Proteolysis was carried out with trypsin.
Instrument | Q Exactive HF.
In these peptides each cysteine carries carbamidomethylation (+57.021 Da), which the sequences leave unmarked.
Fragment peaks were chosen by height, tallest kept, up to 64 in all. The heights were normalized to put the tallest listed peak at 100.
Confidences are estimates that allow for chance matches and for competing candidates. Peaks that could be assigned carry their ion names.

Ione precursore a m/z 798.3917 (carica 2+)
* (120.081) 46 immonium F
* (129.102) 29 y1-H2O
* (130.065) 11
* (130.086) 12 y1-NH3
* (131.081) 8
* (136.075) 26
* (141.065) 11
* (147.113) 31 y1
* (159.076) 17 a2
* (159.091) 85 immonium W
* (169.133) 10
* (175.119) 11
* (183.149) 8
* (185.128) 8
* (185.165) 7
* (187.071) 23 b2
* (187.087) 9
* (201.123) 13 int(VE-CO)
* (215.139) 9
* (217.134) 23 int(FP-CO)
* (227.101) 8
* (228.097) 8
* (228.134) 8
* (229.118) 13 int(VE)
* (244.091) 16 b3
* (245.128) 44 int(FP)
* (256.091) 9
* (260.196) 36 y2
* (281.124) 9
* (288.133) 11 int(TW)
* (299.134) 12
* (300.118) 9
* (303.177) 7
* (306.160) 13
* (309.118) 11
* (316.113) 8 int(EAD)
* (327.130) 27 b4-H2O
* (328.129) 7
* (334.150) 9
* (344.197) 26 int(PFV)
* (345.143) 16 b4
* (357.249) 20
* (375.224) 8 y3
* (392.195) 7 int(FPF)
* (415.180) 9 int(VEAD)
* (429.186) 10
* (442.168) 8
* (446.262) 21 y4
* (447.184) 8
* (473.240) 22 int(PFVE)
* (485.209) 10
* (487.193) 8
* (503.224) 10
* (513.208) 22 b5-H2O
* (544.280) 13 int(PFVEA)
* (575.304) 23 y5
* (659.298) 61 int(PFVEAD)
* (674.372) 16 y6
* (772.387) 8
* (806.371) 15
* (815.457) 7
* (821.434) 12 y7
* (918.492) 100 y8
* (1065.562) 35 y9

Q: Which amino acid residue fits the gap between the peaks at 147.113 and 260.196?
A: Taking the difference yields 113.083, in agreement with leucine or isoleucine (L/I), residue mass 113.084.

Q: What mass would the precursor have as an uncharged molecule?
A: Subtract 1.00728 from the m/z and multiply the result by 2: 1594.769 Da.

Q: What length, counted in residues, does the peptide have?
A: The peptide has 14 residues.

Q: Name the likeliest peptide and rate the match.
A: ADGTWFPFVEADIK
Chance of being right: 0.99